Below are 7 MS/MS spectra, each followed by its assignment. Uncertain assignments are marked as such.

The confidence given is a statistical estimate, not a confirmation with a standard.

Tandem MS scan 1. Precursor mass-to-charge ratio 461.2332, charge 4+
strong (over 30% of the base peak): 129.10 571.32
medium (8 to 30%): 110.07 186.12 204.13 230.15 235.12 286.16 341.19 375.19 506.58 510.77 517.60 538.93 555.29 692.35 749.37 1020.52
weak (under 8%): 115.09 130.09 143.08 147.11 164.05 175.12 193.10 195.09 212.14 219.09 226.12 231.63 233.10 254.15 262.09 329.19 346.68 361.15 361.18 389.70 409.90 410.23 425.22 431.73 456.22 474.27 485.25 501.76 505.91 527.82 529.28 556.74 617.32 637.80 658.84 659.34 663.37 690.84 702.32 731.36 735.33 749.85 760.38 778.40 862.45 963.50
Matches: no reliable match

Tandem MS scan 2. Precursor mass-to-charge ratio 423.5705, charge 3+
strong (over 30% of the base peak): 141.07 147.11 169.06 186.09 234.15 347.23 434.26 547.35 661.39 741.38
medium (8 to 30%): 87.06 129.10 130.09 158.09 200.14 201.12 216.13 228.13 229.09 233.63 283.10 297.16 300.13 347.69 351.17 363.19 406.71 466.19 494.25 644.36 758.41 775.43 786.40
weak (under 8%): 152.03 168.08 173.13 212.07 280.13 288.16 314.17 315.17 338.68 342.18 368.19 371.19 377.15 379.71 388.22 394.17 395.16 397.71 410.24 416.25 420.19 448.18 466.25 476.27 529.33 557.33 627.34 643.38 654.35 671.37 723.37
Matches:
  S(ph)IKIAEISLSK | high
  SIKIAEIS(ph)LSK | very low
The fragments leave the site open.
Modified residues: phosphorylation on S1; Theoretical neutral mass: 1267.6789 Da; Explained intensity: 36%; Bond coverage: 6 of 10
Labelled peaks, taking the likeliest candidate:
mz,ion
129.10,y_1-H2O
130.09,y_1-NH3
147.11,y_1
216.13,y_2-H2O
234.15,y_2
288.16,int. SLS
297.16,b_5^2
314.17,int. IAE
347.23,y_3
416.25,y_4-H2O
434.26,y_4
529.33,y_5-H2O
547.35,y_5

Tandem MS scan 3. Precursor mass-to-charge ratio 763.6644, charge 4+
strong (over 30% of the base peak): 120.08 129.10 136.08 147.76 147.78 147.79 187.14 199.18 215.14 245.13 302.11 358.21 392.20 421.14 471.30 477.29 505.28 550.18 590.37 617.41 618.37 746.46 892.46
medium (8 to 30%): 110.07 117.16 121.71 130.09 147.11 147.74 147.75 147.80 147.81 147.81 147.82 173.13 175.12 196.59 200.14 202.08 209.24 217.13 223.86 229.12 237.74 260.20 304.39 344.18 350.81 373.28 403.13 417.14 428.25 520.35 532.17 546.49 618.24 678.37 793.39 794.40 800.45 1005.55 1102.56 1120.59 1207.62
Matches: no confident match

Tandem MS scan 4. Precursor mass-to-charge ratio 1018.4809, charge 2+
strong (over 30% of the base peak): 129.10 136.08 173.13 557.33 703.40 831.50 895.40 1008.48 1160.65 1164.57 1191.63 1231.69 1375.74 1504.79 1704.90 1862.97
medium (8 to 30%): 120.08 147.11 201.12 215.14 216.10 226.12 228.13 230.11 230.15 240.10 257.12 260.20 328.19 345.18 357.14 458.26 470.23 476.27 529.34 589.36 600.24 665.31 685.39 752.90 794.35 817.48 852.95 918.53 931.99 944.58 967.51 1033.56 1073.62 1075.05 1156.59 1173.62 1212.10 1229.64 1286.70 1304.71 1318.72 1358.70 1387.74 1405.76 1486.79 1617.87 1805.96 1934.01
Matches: no reliable match

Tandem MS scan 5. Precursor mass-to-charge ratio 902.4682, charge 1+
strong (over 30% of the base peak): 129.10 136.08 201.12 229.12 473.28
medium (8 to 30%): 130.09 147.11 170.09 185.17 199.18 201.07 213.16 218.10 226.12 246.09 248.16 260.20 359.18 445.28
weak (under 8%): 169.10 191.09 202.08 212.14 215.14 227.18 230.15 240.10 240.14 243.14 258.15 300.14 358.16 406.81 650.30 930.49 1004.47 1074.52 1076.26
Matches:
  VTGKSS(ph)LK with an M+3 precursor | high
  VTGKS(ph)SLK with an M+3 precursor | very low
The fragments leave the site open.
Modified residues: phosphorylation on S6; Theoretical neutral mass: 898.4525 Da; Explained intensity: 45%; Bond coverage: 5 of 7
Labelled peaks, taking the likeliest candidate:
mz,ion
129.10,y_1-H2O
147.11,y_1
201.12,b_2
230.15,a_3
258.15,b_3
260.20,y_2
445.28,a_5
473.28,b_5

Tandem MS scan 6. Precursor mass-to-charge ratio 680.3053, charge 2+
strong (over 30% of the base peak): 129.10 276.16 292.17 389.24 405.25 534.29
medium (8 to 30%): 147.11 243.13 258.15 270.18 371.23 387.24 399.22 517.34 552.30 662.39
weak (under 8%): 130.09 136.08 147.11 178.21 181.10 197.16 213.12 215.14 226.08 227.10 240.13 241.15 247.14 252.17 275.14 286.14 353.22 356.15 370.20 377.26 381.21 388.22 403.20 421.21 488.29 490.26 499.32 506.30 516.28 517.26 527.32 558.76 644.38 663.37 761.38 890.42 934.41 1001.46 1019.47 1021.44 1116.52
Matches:
  KELYLY(ph)RS(ph)K | high
  KELY(ph)LYRS(ph)K | very low
  KELY(ph)LY(ph)RSK | very low
The fragments leave the site open.
Modified residues: phosphorylation on Y6 and phosphorylation on S8; Theoretical neutral mass: 1358.6037 Da; Explained intensity: 25%; Bond coverage: 4 of 8
Labelled peaks, taking the likeliest candidate:
mz,ion
129.10,y_1-H2O
130.09,y_1-NH3
136.08,imm Y
147.11,y_1
240.13,b_2-H2O
258.15,b_2
353.22,b_3-H2O
371.23,b_3
506.30,a_4
516.28,b_4-H2O
517.26,b_4-NH3
534.29,b_4

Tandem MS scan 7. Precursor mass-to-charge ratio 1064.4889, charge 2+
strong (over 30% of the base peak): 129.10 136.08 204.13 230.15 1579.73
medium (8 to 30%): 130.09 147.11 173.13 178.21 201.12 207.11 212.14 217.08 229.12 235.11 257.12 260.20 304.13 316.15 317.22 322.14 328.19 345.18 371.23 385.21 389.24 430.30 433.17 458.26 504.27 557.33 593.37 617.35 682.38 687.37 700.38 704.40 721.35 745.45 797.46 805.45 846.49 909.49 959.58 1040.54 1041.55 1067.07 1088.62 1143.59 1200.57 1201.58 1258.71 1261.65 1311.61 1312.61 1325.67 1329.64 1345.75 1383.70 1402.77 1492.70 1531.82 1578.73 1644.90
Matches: no peptide assigned

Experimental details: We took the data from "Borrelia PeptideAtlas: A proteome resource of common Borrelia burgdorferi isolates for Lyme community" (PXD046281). Biological source: Borreliella burgdorferi. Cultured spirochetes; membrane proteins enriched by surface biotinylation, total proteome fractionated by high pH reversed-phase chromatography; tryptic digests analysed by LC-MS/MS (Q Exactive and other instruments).